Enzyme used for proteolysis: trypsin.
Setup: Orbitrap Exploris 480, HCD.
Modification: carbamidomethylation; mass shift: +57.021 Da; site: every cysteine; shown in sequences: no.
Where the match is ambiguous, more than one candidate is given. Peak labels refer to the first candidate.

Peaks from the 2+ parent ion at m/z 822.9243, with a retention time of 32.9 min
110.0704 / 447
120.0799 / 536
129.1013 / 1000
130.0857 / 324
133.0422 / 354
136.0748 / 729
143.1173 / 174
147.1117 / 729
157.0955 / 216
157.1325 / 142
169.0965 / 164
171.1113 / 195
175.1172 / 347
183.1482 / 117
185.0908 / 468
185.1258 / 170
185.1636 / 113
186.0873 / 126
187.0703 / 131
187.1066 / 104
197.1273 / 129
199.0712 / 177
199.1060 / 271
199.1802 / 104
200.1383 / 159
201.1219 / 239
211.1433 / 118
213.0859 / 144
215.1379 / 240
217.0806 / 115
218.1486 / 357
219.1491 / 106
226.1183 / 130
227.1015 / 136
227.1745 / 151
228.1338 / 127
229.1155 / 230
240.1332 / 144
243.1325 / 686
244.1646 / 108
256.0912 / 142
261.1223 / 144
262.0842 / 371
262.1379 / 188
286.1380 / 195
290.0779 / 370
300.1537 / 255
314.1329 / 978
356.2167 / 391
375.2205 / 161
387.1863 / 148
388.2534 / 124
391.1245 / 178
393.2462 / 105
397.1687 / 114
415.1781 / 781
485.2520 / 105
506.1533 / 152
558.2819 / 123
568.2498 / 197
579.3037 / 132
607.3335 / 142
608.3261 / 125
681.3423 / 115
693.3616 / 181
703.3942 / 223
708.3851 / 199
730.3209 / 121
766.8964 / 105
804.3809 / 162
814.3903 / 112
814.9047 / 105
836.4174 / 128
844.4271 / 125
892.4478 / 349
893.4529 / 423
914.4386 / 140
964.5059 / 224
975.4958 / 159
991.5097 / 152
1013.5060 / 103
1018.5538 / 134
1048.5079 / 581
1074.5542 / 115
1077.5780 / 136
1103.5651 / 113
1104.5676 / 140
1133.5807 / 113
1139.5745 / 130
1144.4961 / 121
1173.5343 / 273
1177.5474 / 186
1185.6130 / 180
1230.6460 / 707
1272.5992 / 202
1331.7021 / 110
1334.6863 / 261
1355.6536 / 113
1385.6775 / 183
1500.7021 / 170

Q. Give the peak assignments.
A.
- y1 +K, 147.11
- y5, 607.33
- y8 +ATN, 893.45
- y9 +A, 964.51
- y10 +I, 1077.58
- b2 +DI, 229.12
- b3 +A, 300.15
- b5 +MH, 568.25
- b6 +I, 681.34
- b13, 1385.68
- y1-H2O, 129.10
- y1-NH3, 130.09
- a2, 201.12
- prec-NH3++, 814.39
- immonium H, 110.07
- immonium Y, 136.07

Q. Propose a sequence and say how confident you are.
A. DIAMHIAATNPSYLK
Certainty: 0.99
Probable second peptide in the scan: CETDFVAQNADFVK, 2+, precursor 822.37. Ions: b2 290.08, b3 391.12, y3 393.25, b4 506.15, y8 892.45, y9 991.51